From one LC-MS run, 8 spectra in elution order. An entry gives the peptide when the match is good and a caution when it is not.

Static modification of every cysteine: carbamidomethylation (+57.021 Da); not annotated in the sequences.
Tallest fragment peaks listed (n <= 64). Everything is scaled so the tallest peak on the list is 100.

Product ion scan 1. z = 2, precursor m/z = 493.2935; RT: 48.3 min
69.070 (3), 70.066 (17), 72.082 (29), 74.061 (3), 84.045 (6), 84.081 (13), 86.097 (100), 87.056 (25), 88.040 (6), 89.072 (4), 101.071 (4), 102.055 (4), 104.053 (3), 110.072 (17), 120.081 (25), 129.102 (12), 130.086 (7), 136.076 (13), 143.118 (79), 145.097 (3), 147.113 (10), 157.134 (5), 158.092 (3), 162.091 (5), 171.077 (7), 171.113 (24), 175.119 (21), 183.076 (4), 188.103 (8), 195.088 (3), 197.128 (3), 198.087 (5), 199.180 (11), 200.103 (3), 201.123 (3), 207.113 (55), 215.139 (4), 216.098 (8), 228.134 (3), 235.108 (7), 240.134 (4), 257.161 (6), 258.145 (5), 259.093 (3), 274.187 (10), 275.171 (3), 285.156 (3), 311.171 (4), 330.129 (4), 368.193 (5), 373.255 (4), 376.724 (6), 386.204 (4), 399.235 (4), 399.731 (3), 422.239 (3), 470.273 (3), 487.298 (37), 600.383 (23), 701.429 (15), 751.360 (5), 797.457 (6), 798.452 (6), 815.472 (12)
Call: GLNTINVVR
Posterior probability: 0.99
Modified residues: none; Monoisotopic mass: 984.5716 Da; Explained intensity: 61%; Cleavages seen: 7 of 8; Taxon: Dicentrarchus labrax; Residues whose order the peaks leave open: G1-L2
Peak assignments:
69.070 3 n/a
70.066 17 n/a
72.082 29 imm. V
74.061 3 imm. T
84.045 6 n/a
84.081 13 n/a
86.097 100 imm. L/I
87.056 25 imm. N
88.040 6 n/a
89.072 4 n/a
101.071 4 n/a
102.055 4 n/a
104.053 3 n/a
110.072 17 n/a
120.081 25 n/a
129.102 12 n/a
130.086 7 n/a
136.076 13 n/a
143.118 79 a2
145.097 3 n/a
147.113 10 n/a
157.134 5 n/a
158.092 3 y1-NH3
162.091 5 n/a
171.077 7 n/a
171.113 24 b2
175.119 21 y1
183.076 4 n/a
188.103 8 int NT-CO
195.088 3 n/a
197.128 3 int TI-H2O
198.087 5 int NT-H2O
199.180 11 n/a
200.103 3 n/a
201.123 3 n/a
207.113 55 n/a
215.139 4 int TI
216.098 8 int NT
228.134 3 int LN
235.108 7 n/a
240.134 4 n/a
257.161 6 a3
258.145 5 n/a
259.093 3 n/a
274.187 10 y2
275.171 3 n/a
285.156 3 b3
311.171 4 n/a
330.129 4 n/a
368.193 5 b4-H2O
373.255 4 y3
376.724 6 n/a
386.204 4 b4
399.235 4 y7-H2O++
399.731 3 y7-NH3++
422.239 3 n/a
470.273 3 y4-NH3
487.298 37 y4
600.383 23 y5
701.429 15 y6
751.360 5 n/a
797.457 6 y7-H2O
798.452 6 y7-NH3
815.472 12 y7

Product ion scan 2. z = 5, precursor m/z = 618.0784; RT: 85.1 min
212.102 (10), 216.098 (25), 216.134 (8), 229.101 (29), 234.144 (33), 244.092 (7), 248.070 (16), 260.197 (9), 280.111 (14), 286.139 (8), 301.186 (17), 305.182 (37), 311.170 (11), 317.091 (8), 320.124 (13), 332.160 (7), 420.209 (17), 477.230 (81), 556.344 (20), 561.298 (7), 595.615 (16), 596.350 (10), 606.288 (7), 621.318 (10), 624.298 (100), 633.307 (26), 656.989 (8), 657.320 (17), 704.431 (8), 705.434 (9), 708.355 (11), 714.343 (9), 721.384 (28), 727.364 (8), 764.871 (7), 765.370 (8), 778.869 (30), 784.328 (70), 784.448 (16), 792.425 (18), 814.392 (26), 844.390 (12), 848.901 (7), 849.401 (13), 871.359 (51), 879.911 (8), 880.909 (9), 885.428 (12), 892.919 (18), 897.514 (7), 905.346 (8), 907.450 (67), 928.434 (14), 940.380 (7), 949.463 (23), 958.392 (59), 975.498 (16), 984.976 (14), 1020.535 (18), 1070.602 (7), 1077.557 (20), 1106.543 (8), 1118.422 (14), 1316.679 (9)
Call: LPMPNLRDELHHSGWNACSSCFGDASK
Posterior probability: 0.90
Modified residues: only the fixed ones; Monoisotopic mass: 3085.3593 Da; Explained intensity: 54%; Cleavages seen: 12 of 26; Taxon: Dicentrarchus labrax; Residues whose order the peaks leave open: L1-H11, S13-N16, S26-K27
Peak assignments:
212.102 10 int PN
216.098 25 n/a
216.134 8 y2-H2O
229.101 29 int PM
234.144 33 y2
244.092 7 int GDA
248.070 16 int CS
260.197 9 n/a
280.111 14 n/a
286.139 8 n/a
301.186 17 n/a
305.182 37 y3
311.170 11 n/a
317.091 8 n/a
320.124 13 int FGD
332.160 7 n/a
420.209 17 y4
477.230 81 y5
556.344 20 n/a
561.298 7 n/a
595.615 16 n/a
596.350 10 n/a
606.288 7 y6-H2O
621.318 10 n/a
624.298 100 y6
633.307 26 b16+++
656.989 8 b17+++
657.320 17 b17+++ M+1
704.431 8 n/a
705.434 9 n/a
708.355 11 n/a
714.343 9 n/a
721.384 28 n/a
727.364 8 b12++
764.871 7 n/a
765.370 8 n/a
778.869 30 n/a
784.328 70 y7
784.448 16 n/a
792.425 18 n/a
814.392 26 n/a
844.390 12 n/a
848.901 7 n/a
849.401 13 n/a
871.359 51 y8
879.911 8 n/a
880.909 9 n/a
885.428 12 n/a
892.919 18 n/a
897.514 7 n/a
905.346 8 n/a
907.450 67 n/a
928.434 14 n/a
940.380 7 y9-H2O
949.463 23 b16++
958.392 59 y9
975.498 16 n/a
984.976 14 b17++
1020.535 18 n/a
1070.602 7 n/a
1077.557 20 n/a
1106.543 8 n/a
1118.422 14 y10
1316.679 9 b11

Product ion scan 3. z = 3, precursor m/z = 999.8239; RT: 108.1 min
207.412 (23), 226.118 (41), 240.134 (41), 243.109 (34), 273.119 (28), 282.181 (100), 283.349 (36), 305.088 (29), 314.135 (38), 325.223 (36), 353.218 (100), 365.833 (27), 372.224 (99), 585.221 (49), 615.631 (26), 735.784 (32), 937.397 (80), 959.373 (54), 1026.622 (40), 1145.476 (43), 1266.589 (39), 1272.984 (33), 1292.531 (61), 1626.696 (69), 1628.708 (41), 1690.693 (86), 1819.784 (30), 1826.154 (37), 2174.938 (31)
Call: IAPAIATGNTVVAKPSEMTSVTSWMM(ox)CK
Posterior probability: 0.55
Competing matches: IAPAIATGNTVVAKPSEMTSVTSWM(ox)MCK 0.35
Taxon: Dicentrarchus labrax
Peak assignments, assuming the first:
207.412 23 n/a
226.118 41 n/a
240.134 41 int APA
243.109 34 n/a
273.119 28 int TGN
282.181 100 b3
283.349 36 n/a
305.088 29 n/a
314.135 38 int PSE
325.223 36 a4
353.218 100 b4
365.833 27 n/a
372.224 99 n/a
585.221 49 y4
615.631 26 n/a
735.784 32 n/a
937.397 80 n/a
959.373 54 y7
1026.622 40 n/a
1145.476 43 y9
1266.589 39 y23++
1272.984 33 n/a
1292.531 61 n/a
1626.696 69 y14-CH4SO
1628.708 41 n/a
1690.693 86 y14
1819.784 30 n/a
1826.154 37 n/a
2174.938 31 n/a

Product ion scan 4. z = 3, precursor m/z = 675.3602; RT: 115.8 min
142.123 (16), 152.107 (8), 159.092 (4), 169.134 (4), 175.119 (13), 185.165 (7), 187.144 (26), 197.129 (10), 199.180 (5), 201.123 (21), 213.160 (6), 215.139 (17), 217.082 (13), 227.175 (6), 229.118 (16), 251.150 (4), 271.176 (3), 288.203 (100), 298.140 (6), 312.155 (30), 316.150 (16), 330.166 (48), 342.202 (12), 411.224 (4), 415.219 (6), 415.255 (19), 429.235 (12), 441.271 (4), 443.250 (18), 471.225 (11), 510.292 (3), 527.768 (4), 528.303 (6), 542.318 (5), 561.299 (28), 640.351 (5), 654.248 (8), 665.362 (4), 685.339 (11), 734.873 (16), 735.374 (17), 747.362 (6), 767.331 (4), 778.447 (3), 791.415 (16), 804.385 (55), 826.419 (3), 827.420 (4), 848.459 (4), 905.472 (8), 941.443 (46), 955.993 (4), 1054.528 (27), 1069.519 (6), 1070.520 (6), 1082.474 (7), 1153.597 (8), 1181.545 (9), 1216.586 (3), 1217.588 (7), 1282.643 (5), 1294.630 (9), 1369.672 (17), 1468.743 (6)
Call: LTDIIVSEVLHGADGTDIR
Posterior probability: 0.99
Modified residues: none; Monoisotopic mass: 2023.0586 Da; Explained intensity: 84%; Cleavages seen: 15 of 18; Taxon: Dicentrarchus labrax; Residues whose order the peaks leave open: A13-D14, G15-D17
Peak assignments:
142.123 16 n/a
152.107 8 n/a
159.092 4 n/a
169.134 4 n/a
175.119 13 y1
185.165 7 int IV-CO
187.144 26 a2
197.129 10 b2-H2O
199.180 5 int II-CO
201.123 21 int DI-CO
213.160 6 int IV
215.139 17 b2
217.082 13 int TD
227.175 6 int II
229.118 16 int DI
251.150 4 int LH
271.176 3 y2-NH3
288.203 100 y2
298.140 6 int VSE-H2O
312.155 30 b3-H2O
316.150 16 int VSE
330.166 48 b3
342.202 12 int DII
411.224 4 n/a
415.219 6 int VSEV
415.255 19 a4
429.235 12 int IVSE
441.271 4 int DIIV
443.250 18 b4
471.225 11 y9++
510.292 3 n/a
527.768 4 y10++
528.303 6 n/a
542.318 5 n/a
561.299 28 y5
640.351 5 n/a
654.248 8 n/a
665.362 4 n/a
685.339 11 y13++
734.873 16 y14++
735.374 17 y14++ M+1
747.362 6 y7
767.331 4 n/a
778.447 3 n/a
791.415 16 y15++
804.385 55 y8
826.419 3 n/a
827.420 4 n/a
848.459 4 n/a
905.472 8 y17++
941.443 46 y9
955.993 4 y18++
1054.528 27 y10
1069.519 6 n/a
1070.520 6 n/a
1082.474 7 n/a
1153.597 8 y11
1181.545 9 n/a
1216.586 3 n/a
1217.588 7 n/a
1282.643 5 y12
1294.630 9 n/a
1369.672 17 y13
1468.743 6 y14

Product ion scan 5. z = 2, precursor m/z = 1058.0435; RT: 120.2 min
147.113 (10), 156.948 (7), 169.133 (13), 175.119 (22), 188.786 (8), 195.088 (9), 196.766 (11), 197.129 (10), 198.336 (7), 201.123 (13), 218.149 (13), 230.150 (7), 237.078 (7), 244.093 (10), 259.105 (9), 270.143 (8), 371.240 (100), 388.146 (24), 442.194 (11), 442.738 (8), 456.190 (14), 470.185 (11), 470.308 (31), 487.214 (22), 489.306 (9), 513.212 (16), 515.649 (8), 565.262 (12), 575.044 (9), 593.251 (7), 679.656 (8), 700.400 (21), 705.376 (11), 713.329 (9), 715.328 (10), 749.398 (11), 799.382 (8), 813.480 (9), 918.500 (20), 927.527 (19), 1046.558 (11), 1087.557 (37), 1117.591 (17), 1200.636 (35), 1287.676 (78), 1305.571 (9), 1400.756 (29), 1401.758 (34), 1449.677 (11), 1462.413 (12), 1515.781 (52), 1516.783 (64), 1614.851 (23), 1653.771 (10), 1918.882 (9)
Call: ISGNEVDLSLCNLTEVPVR
Posterior probability: 0.99
Modified residues: only the fixed ones; Monoisotopic mass: 2114.0678 Da; Explained intensity: 65%; Cleavages seen: 13 of 18; Taxon: Dicentrarchus labrax; Residues whose order the peaks leave open: I1-S2, G3-E5, T14-E15, P17-V18
Peak assignments:
147.113 10 n/a
156.948 7 n/a
169.133 13 int VP-CO
175.119 22 y1
188.786 8 n/a
195.088 9 n/a
196.766 11 n/a
197.129 10 int VP
198.336 7 n/a
201.123 13 b2
218.149 13 n/a
230.150 7 a3
237.078 7 n/a
244.093 10 int NE
259.105 9 int SGN
270.143 8 n/a
371.240 100 y3
388.146 24 int SGNE
442.194 11 n/a
442.738 8 n/a
456.190 14 n/a
470.185 11 n/a
470.308 31 y4
487.214 22 n/a
489.306 9 n/a
513.212 16 n/a
515.649 8 n/a
565.262 12 n/a
575.044 9 n/a
593.251 7 n/a
679.656 8 n/a
700.400 21 y6
705.376 11 n/a
713.329 9 n/a
715.328 10 b7
749.398 11 n/a
799.382 8 n/a
813.480 9 y7
918.500 20 n/a
927.527 19 y8
1046.558 11 n/a
1087.557 37 y9
1117.591 17 n/a
1200.636 35 y10
1287.676 78 y11
1305.571 9 n/a
1400.756 29 y12
1401.758 34 y12 M+1
1449.677 11 n/a
1462.413 12 n/a
1515.781 52 y13
1516.783 64 y13 M+1
1614.851 23 y14
1653.771 10 n/a
1918.882 9 n/a

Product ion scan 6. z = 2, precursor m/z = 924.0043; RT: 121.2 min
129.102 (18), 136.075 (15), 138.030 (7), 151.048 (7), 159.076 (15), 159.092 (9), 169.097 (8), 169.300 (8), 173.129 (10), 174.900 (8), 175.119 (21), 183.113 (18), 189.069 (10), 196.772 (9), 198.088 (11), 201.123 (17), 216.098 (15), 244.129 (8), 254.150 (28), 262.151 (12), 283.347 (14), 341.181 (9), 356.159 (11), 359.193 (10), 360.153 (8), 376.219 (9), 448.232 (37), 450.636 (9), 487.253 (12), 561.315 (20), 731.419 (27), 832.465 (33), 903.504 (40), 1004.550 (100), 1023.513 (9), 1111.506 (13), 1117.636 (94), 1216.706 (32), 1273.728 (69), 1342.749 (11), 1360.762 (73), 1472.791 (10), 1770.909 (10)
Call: LSASQSGVLTATGLIWSR
Posterior probability: 0.99
Modified residues: none; Monoisotopic mass: 1845.9949 Da; Explained intensity: 81%; Cleavages seen: 14 of 17; Taxon: Dicentrarchus labrax; Residues whose order the peaks leave open: L1-S2, A3-S4, G13-L14
Peak assignments:
129.102 18 n/a
136.075 15 n/a
138.030 7 n/a
151.048 7 n/a
159.076 15 int SA
159.092 9 imm. W
169.097 8 n/a
169.300 8 n/a
173.129 10 a2
174.900 8 n/a
175.119 21 y1
183.113 18 b2-H2O
189.069 10 n/a
196.772 9 n/a
198.088 11 int SQ-H2O
201.123 17 b2
216.098 15 int SQ
244.129 8 int SGV
254.150 28 b3-H2O
262.151 12 y2
283.347 14 n/a
341.181 9 b4-H2O
356.159 11 n/a
359.193 10 b4
360.153 8 int SQSG
376.219 9 n/a
448.232 37 y3
450.636 9 n/a
487.253 12 b5
561.315 20 y4
731.419 27 y6
832.465 33 y7
903.504 40 y8
1004.550 100 y9
1023.513 9 n/a
1111.506 13 n/a
1117.636 94 y10
1216.706 32 y11
1273.728 69 y12
1342.749 11 y13-H2O
1360.762 73 y13
1472.791 10 n/a
1770.909 10 n/a

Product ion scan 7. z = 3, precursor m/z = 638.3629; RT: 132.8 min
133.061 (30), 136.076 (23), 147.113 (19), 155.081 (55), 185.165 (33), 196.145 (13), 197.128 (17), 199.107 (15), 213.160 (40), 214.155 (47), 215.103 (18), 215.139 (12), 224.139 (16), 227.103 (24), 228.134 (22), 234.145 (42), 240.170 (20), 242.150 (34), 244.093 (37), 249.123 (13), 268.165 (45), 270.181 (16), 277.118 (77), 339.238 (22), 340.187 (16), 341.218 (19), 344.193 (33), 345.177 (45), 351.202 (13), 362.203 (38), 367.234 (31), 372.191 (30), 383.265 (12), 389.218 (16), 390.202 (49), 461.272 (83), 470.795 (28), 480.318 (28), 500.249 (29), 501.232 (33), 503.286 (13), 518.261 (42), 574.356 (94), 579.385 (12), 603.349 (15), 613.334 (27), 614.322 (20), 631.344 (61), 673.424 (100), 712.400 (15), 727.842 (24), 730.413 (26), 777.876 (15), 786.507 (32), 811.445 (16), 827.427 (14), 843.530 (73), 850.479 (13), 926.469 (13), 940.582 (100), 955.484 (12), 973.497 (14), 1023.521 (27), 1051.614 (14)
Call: QIFELVDQPGLVLVQSK
Posterior probability: 0.99
Modified residues: none; Monoisotopic mass: 1912.0670 Da; Explained intensity: 84%; Cleavages seen: 14 of 16; Taxon: Dicentrarchus labrax; Residues whose order the peaks leave open: Q1-I2, D7-Q8
Peak assignments:
133.061 30 n/a
136.076 23 n/a
147.113 19 y1
155.081 55 int PG
185.165 33 int LV-CO
196.145 13 n/a
197.128 17 n/a
199.107 15 n/a
213.160 40 int LV
214.155 47 a2
215.103 18 int VD
215.139 12 n/a
224.139 16 b2-H2O
227.103 24 n/a
228.134 22 int VQ
234.145 42 y2
240.170 20 n/a
242.150 34 b2
244.093 37 int DQ
249.123 13 int FE-CO
268.165 45 int PGL
270.181 16 int GLV
277.118 77 int FE
339.238 22 n/a
340.187 16 n/a
341.218 19 int LVQ
344.193 33 y3-H2O
345.177 45 y3-NH3
351.202 13 n/a
362.203 38 y3
367.234 31 int PGLV
372.191 30 b3-NH3
383.265 12 int GLVL
389.218 16 b3
390.202 49 int IFE
461.272 83 y4
470.795 28 y9++
480.318 28 int PGLVL
500.249 29 b4-H2O
501.232 33 b4-NH3
503.286 13 int IFEL
518.261 42 b4
574.356 94 y5
579.385 12 int PGLVLV
603.349 15 a5
613.334 27 b5-H2O
614.322 20 b5-NH3
631.344 61 b5
673.424 100 y6
712.400 15 b6-H2O
727.842 24 n/a
730.413 26 b6
777.876 15 n/a
786.507 32 y7
811.445 16 n/a
827.427 14 b7-H2O
843.530 73 y8
850.479 13 n/a
926.469 13 n/a
940.582 100 y9
955.484 12 b8-H2O
973.497 14 b8
1023.521 27 n/a
1051.614 14 y10-NH3

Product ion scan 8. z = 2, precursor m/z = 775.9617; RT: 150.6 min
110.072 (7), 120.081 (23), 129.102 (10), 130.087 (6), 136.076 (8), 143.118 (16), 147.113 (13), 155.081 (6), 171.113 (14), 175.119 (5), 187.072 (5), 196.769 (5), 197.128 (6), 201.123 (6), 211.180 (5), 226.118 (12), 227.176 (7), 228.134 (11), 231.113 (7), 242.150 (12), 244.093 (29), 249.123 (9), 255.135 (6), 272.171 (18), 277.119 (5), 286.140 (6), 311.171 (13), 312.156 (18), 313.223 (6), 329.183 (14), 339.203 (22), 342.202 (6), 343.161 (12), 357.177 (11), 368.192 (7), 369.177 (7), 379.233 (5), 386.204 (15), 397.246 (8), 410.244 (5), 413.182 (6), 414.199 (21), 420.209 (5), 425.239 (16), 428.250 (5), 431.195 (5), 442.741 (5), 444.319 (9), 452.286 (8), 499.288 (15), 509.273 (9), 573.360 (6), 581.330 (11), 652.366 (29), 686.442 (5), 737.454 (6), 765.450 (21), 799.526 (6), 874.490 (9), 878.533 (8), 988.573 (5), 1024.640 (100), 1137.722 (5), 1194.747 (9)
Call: ADGLGIPQLLEAILK
Posterior probability: 0.99
Modified residues: none; Monoisotopic mass: 1549.9079 Da; Explained intensity: 51%; Cleavages seen: 10 of 14; Taxon: Dicentrarchus labrax; Residues whose order the peaks leave open: A1-D2, P7-Q8, A12-L14
Peak assignments:
110.072 7 n/a
120.081 23 n/a
129.102 10 y1-H2O
130.087 6 y1-NH3
136.076 8 n/a
143.118 16 n/a
147.113 13 y1
155.081 6 n/a
171.113 14 n/a
175.119 5 n/a
187.072 5 b2
196.769 5 n/a
197.128 6 n/a
201.123 6 n/a
211.180 5 n/a
226.118 12 n/a
227.176 7 n/a
228.134 11 int GLG
231.113 7 n/a
242.150 12 n/a
244.093 29 b3
249.123 9 n/a
255.135 6 n/a
272.171 18 n/a
277.119 5 n/a
286.140 6 int DGL
311.171 13 n/a
312.156 18 n/a
313.223 6 n/a
329.183 14 a4
339.203 22 int IPQ
342.202 6 n/a
343.161 12 int DGLG
357.177 11 b4
368.192 7 n/a
369.177 7 n/a
379.233 5 n/a
386.204 15 a5
397.246 8 n/a
410.244 5 n/a
413.182 6 n/a
414.199 21 b5
420.209 5 n/a
425.239 16 n/a
428.250 5 n/a
431.195 5 n/a
442.741 5 n/a
444.319 9 y4
452.286 8 int IPQL
499.288 15 n/a
509.273 9 b6-H2O
573.360 6 y5
581.330 11 int PQLLE
652.366 29 int PQLLEA
686.442 5 y6
737.454 6 n/a
765.450 21 n/a
799.526 6 y7
874.490 9 n/a
878.533 8 n/a
988.573 5 n/a
1024.640 100 y9
1137.722 5 y10
1194.747 9 y11

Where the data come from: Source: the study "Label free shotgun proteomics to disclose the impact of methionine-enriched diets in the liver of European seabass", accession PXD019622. Organism(s): Dicentrarchus labrax. Proteins were digested with trypsin. Measured on Q Exactive.